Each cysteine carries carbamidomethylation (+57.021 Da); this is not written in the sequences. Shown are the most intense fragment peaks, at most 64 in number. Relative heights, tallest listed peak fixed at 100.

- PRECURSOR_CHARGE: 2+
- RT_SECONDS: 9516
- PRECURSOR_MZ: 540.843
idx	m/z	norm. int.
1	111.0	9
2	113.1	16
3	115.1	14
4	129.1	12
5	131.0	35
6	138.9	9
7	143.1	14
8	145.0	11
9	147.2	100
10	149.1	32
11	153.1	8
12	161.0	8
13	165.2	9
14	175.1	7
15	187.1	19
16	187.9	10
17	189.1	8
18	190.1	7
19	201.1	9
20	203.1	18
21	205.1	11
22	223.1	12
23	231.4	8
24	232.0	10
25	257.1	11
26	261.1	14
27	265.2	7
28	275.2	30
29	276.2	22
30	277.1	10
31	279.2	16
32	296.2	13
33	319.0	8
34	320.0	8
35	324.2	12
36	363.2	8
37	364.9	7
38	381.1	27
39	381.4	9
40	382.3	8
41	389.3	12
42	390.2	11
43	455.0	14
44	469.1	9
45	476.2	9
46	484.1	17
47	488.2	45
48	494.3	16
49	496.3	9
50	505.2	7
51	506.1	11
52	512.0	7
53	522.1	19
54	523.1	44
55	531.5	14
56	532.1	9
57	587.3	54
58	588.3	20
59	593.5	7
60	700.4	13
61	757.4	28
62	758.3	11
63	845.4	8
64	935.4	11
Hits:
1. (-17.03)-QLVGLVVLTR (confidence 0.99)
Modified residues: cyclisation to pyroglutamate on the N-terminus; Formula: C50H89N13O13; Calculated monoisotopic mass: 1079.6703 Da; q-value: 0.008; Protein match: Piwi-like protein 4 (Piwil4, Q8CGT6); Protein positions: 291-300; Taxon: Mus musculus; Measured neutral mass: 1079.671 Da
Fragment assignments: y_1 175.1, b_3 324.2, b_4-H2O 363.2, b_4 381.1, y_3 389.3, b_5-H2O 476.2, y_4 488.2, b_5 494.3, y_5 587.3, y_5 isotope 588.3, y_6 700.4, y_7 757.4, y_7 isotope 758.3

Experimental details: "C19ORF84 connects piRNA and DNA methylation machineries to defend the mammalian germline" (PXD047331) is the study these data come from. The sample originates from Mus musculus. Digestion: trypsin. Note that the data were acquired on Orbitrap Fusion Lumos with HCD fragmentation. The fragment scans are low resolution (about ±0.5 m/z).